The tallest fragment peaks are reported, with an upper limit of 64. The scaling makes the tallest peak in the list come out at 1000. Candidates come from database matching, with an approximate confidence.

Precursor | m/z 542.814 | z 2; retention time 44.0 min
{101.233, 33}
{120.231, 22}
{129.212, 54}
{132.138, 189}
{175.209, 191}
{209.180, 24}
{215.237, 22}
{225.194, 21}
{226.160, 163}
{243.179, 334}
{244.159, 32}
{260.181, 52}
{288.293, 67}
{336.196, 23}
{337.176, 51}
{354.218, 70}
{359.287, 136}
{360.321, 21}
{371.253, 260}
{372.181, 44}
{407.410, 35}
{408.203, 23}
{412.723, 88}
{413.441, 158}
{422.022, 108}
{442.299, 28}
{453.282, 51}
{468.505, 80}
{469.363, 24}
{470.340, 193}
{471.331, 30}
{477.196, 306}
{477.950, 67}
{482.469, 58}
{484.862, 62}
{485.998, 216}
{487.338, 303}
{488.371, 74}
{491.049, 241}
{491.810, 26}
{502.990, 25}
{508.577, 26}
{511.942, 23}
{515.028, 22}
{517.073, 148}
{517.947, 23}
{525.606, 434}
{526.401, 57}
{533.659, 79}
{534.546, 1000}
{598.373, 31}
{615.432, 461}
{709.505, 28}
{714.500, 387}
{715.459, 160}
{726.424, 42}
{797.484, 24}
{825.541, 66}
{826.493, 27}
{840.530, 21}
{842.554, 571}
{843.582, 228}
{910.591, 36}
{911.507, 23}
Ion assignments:
y5-NH3	598.373
Possible identities:
* NQQVKQALR 60%
* anything else 40%

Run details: Sample conditions: run type: standard. The spectra were recorded with HCD fragmentation. The sample consists of synthetic peptides.